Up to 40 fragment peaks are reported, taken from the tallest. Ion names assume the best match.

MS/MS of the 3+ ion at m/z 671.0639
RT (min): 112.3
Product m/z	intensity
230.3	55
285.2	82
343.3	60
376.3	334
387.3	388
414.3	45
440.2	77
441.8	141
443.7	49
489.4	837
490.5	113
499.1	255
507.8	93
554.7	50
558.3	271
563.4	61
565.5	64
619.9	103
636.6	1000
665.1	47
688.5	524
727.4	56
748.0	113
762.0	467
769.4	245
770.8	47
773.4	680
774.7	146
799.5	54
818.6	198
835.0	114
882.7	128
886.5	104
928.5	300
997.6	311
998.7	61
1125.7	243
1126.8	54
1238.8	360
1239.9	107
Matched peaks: 376.3 y1; 489.4 y2; 636.6 y3; 773.4 y4; 387.3 y4^2; 886.5 y5; 443.7 y5^2; 507.8 y6^2; 565.5 y7^2; 727.4 y10^2; 770.8 y11^2; 799.5 y12^2; 835.0 y13^2; 343.3 b1; 414.3 b2; 558.3 b4; 769.4 b6; 882.7 b7; 441.8 b7^2; 997.6 b8; 1125.7 b9; 563.4 b9^2; 1238.8 b10; 619.9 b10^2; 688.5 b11^2; 762.0 b12^2; 818.6 b13^2; 499.1 b8^2 or y6-18^2; 665.1 precursor-18^3; 490.5 y2 isotope; 998.7 b8 isotope; 1126.8 b9 isotope; 1239.9 b10 isotope
Suggested sequence: [TMT6plex]-LAGSPNLDQIHFIK[TMT6plex]
Certainty: 99%
Mods: a TMT 6/10/11-plex tag on the N-terminus and a TMT 6/10/11-plex tag on K14
Precursor error: +1.5 ppm
Taxon: Paratrimastix pyriformis
Neutral mass: 2010.170 Da
Order not shown by the fragments: P5-N6

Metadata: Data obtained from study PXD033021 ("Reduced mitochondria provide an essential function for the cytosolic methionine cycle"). The sample was prepared from Paratrimastix pyriformis. The study maps the subcellular proteome of the free-living anaerobic flagellate Paratrimastix pyriformis, which has reduced mitochondria, using LOPIT. Differential centrifugation fractions were TMT-labelled, pooled into one multiplex and split into high-pH reversed-phase fractions, to assign proteins to organelles including those of one-carbon folate metabolism. The sample: material: cells; tmt channels: differential centrifugation subcellular fractions (LOPIT). Proteins were proteolysed with trypsin. Instrument: Orbitrap Fusion, CID. Fragment m/z values are accurate only to about 0.5.